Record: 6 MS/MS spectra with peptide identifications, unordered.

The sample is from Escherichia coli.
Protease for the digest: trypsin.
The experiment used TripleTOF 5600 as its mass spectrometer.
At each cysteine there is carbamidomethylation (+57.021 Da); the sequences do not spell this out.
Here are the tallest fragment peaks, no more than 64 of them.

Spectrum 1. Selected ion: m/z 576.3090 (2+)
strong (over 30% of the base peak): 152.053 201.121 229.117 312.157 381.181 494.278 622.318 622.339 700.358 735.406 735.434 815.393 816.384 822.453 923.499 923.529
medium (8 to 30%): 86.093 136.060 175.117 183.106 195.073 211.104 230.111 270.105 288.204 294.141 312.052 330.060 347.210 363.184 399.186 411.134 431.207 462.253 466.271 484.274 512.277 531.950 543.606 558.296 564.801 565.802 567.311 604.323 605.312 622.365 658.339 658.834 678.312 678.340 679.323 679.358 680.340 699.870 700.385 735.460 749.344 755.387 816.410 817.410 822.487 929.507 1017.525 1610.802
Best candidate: EVTSIQFTAR
Match probability: 99%
Mods: none
Precursor mass error: +4.5 ppm
Assigned peaks:
y5	622.339
y8	923.499
y7	822.453
y4	494.278
a2	201.121
b3-H2O	312.157
b2	229.117
y6	735.406
b4-H2O	399.186
p-H2O++	567.311
b5-H2O	512.277
y3	347.210
b6	658.339
b2-H2O	211.104
y5-NH3	605.312
y8++	462.253
y1	175.117
y5-H2O	604.323

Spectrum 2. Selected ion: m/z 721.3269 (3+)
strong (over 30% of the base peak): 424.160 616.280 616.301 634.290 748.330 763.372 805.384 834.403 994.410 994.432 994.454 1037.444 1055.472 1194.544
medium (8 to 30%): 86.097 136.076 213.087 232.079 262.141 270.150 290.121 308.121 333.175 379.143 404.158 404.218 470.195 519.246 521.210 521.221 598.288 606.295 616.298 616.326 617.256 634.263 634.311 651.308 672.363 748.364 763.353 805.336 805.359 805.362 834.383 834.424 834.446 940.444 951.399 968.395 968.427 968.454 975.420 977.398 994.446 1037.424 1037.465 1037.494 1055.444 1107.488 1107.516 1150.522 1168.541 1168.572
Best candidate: HGDNPLNGYSICAFPDAADK
Match probability: 99%
Mods: only the fixed ones
Precursor mass error: +2.5 ppm
Assigned peaks:
b4	424.160
y9	994.432
b10-H2O	1037.444
y8	834.403
b6-H2O	616.280
b7	748.330
b6	634.290
y11	1194.544
y4	404.218
y7	763.353
b9	968.427
Imm-Y	136.076
b10	1055.444
b11-H2O	1150.522
Imm-L/I	86.097
b6-NH3	617.256
y5	519.246
b8	805.359
y10	1107.516
internal CAF	379.143
y3	333.175
b5	521.210
internal PD	213.087
y6	616.298
y6-H2O	598.288
b9-NH3	951.399
b11	1168.541
y2	262.141
y18-H2O++	975.420
y9-NH3	977.398

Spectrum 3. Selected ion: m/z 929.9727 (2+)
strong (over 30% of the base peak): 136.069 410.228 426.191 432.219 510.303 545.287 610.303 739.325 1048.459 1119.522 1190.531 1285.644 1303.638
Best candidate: SVANAIIAACDEVLNNGK
Match probability: 90%
Mods: only the fixed ones
Precursor mass error: +2.9 ppm
Assigned peaks:
y11	1190.531
y12	1303.638
y10	1119.522
y4	432.219
b5-NH3	426.191
y9	1048.459
y12-H2O	1285.644

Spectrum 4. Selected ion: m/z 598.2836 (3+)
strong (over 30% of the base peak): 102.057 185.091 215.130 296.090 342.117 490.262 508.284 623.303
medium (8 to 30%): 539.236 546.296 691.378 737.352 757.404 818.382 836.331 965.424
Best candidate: DDTAQVVVNNNDPTYK
Match probability: 90%
Mods: none
Precursor mass error: +0.8 ppm
Assigned peaks:
y4	508.284
y4-H2O	490.262
y5	623.303
y8	965.424
y6	737.352

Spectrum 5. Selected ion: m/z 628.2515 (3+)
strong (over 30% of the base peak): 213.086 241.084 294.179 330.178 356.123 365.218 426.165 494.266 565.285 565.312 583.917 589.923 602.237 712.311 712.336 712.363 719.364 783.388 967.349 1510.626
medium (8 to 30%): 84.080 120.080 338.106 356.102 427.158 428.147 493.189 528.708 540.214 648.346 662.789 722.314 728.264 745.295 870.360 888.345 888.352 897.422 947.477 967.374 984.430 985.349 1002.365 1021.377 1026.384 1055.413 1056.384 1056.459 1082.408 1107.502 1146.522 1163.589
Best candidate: QEDANFS[Phospho]NNAM[Oxidation]AEAFK
Match probability: 90%
Mods: phosphorylation on S7 and oxidation on M11
Precursor mass error: +4.6 ppm
Assigned peaks:
y7	783.388
y6	712.336
y5	565.312
y2	294.179
y3	365.218
y4	494.266
b2-NH3	241.084
y13	1510.626
b4-H2O	426.165
y8	897.422
Imm-F	120.080
b5-H2O	540.214
Imm-K-NH3	84.080
b8-H3PO4	888.345

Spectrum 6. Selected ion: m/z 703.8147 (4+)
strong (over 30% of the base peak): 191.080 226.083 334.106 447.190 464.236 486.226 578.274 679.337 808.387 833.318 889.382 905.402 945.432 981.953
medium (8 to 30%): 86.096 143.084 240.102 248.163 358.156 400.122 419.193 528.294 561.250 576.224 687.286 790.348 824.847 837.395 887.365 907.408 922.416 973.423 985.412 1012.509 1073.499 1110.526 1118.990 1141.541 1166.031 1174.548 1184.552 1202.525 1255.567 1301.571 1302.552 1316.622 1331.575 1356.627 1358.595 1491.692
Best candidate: SMDLEQECEQLREELNETNSETK
Match probability: 90%
Mods: only the fixed ones
Precursor mass error: +4.3 ppm
Assigned peaks:
b3	334.106
y5	578.274
y6	679.337
y8-NH3	905.402
b4	447.190
b14++	889.382
y4	464.236
y16-NH3++	981.953
y7-H2O	790.348
y8	922.416
y5-NH3	561.250
y14-NH3++	837.395
Imm-L/I	86.096
y2	248.163
b5	576.224
b13++	824.847
a4	419.193
y18++	1118.990